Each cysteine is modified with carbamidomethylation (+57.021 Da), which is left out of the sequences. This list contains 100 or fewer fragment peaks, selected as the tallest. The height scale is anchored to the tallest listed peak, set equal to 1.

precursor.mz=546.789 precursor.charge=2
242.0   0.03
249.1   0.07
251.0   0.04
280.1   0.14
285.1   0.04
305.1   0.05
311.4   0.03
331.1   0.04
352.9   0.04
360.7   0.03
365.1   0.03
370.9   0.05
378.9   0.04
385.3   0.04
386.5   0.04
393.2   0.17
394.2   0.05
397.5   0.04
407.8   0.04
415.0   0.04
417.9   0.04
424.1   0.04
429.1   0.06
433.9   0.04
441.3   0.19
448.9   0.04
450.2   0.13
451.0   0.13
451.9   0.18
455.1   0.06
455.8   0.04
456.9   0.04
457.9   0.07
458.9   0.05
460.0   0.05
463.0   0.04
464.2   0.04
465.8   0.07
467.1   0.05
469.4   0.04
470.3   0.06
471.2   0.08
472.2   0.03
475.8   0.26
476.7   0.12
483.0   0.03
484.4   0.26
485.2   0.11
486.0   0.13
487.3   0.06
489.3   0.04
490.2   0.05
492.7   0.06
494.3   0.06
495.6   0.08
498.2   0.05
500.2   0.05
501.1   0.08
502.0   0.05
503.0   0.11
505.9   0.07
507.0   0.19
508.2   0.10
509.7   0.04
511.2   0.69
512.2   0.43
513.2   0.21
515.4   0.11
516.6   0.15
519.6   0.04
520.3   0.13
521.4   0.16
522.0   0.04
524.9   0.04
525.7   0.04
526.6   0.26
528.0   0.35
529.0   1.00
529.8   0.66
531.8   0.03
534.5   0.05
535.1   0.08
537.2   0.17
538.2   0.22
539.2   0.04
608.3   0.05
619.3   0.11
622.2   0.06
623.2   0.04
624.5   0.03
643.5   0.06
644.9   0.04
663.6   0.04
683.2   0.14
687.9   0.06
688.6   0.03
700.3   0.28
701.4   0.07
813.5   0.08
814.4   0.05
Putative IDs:
#1 AAHLGANPWR (confidence 0.99)
PTMs: none
Share of listed intensity explained: 19%
Cleavages seen: 6 of 9
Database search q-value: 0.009
Observed mass: 1091.563 Da
Peak annotations: [(700.3, "y6"), (813.5, "y7"), (475.8, "y8^2"), (511.2, "y9^2"), (280.1, "b3"), (393.2, "b4"), (450.2, "b5"), (521.4, "b6"), (394.2, "b4 isotope"), (701.4, "y6 isotope"), (814.4, "y7 isotope")]

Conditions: Protein cleavage by trypsin. MS/MS fragmentation: CID. Fragment m/z values are accurate only to about 0.5.